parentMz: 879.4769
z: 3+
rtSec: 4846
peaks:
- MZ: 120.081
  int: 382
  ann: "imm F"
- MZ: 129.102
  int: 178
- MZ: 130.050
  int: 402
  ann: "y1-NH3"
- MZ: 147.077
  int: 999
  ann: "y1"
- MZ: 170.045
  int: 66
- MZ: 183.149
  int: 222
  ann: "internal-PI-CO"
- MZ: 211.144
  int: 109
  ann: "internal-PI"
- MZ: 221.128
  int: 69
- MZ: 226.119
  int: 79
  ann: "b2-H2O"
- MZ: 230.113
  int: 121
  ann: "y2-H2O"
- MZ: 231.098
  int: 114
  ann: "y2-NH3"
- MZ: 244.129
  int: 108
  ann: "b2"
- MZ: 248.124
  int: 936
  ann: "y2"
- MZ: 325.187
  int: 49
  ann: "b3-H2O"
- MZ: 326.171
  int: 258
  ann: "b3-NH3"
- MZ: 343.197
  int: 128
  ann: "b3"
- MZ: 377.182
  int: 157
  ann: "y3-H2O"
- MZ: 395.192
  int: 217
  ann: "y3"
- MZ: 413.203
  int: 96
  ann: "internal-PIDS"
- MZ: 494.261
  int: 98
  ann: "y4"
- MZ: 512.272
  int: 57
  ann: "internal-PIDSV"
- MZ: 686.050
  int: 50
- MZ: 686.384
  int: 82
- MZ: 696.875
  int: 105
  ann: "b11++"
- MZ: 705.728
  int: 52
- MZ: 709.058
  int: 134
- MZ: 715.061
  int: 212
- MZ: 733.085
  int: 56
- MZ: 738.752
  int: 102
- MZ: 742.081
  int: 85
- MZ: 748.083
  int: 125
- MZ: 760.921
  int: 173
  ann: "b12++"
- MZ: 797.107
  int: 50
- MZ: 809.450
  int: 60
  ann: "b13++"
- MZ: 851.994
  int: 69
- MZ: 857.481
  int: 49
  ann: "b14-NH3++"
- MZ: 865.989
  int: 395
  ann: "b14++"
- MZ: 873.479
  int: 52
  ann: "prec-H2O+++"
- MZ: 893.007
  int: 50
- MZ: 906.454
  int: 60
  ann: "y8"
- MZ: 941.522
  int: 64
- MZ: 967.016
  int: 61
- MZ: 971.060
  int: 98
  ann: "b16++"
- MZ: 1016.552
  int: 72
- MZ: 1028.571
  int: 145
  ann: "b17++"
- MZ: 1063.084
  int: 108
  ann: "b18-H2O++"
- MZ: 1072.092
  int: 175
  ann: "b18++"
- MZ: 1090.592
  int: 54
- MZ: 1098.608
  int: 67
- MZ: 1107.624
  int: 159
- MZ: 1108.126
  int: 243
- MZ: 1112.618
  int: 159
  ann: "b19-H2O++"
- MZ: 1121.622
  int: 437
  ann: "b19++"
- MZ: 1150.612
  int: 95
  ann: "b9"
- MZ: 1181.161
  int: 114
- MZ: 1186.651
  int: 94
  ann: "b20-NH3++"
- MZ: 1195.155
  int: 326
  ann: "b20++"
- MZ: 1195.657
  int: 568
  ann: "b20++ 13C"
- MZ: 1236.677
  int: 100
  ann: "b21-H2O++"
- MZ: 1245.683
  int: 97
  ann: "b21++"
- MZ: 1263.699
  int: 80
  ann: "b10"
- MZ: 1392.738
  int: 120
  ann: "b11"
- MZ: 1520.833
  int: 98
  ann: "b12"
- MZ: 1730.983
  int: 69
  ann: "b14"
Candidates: {"DKVKWAREHLEKPIPIDSVFTQ": "firm"}
Modified residues: none | Chemical formula: C121H190N32O34 | Precursor mass error: -1.3 ppm | Matched intensity: 79% | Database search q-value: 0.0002 | Protein match: 60S ribosomal protein L3 (LOC113506956, A0A7E5WYP5) | Position in protein: 192-213 | Protein's organism: Trichoplusia ni

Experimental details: Species of origin: Trichoplusia ni. The sample: strain: High Five cells; material: purified recombinant human UBR4/KCMF1/CALM1 complex with copurified insect proteins; extract: HisTrap affinity and size-exclusion purification. enzyme=Asp-N. Precursors were fragmented using HCD; instrument: Orbitrap Exploris 480.